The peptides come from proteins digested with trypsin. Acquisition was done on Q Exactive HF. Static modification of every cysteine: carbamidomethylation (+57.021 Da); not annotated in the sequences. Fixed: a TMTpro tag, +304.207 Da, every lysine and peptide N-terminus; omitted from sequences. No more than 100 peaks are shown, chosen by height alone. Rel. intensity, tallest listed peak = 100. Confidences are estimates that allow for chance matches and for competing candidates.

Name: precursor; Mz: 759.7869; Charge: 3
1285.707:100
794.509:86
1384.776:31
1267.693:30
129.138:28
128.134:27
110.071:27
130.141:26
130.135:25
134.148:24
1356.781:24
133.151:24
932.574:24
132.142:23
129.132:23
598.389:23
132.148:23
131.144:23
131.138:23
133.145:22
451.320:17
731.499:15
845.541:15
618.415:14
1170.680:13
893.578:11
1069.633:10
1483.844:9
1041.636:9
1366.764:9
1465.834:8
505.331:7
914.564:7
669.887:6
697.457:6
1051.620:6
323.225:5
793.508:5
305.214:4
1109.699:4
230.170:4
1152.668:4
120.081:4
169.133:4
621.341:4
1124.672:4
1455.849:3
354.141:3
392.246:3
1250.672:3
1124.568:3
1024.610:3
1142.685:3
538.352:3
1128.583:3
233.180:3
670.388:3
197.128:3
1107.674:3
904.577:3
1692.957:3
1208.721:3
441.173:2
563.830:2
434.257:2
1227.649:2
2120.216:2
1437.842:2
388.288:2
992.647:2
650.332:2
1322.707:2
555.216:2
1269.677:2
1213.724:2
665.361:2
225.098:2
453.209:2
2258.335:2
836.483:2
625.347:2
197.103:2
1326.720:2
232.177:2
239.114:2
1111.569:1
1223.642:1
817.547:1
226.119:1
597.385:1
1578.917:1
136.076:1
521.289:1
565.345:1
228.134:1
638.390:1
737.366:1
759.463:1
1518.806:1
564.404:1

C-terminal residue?
Residue: lysine (K).

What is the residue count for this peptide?
15 residues.

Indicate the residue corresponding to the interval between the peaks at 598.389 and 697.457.
The spacing comes out at 99.068. That corresponds to valine (V), residue mass 99.068.

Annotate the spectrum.
451.320 y1, 598.389 y2, 697.457 y3, 794.509 y4, 893.578 y5, 992.647 y6, 1107.674 y7, 1208.721 y8, 392.246 b1, 505.331 b2, 618.415 b3, 731.499 b4, 845.541 b5, 932.574 b6, 1069.633 b7, 1170.680 b8, 1285.707 b9, 1384.776 b10, 1483.844 b11, 914.564 b6-H2O, 1051.620 b7-H2O, 1152.668 b8-H2O, 1267.693 b9-H2O, 1366.764 b10-H2O, 1465.834 b11-H2O, 817.547 a5, 904.577 a6, 1041.636 a7, 1142.685 a8, 1356.781 a10, 1455.849 a11, 169.133 int(VP-CO), 197.103 int(SH-CO), 197.128 int(VP), 225.098 int(SH), 228.134 int(LN), 239.114 int(HT), 354.141 int(HTD), 441.173 int(SHTD), 453.209 int(HTDV), 110.071 H immonium, 120.081 F immonium, 305.214 intact tag, 128.134 tag reporter, 129.132 tag reporter, 129.138 tag reporter, 130.135 tag reporter, 130.141 tag reporter, 131.138 tag reporter, 131.144 tag reporter, 132.142 tag reporter, 132.148 tag reporter, 133.145 tag reporter, 133.151 tag reporter, 134.148 tag reporter

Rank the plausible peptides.
SILLNSHTDVVPVFK, 99%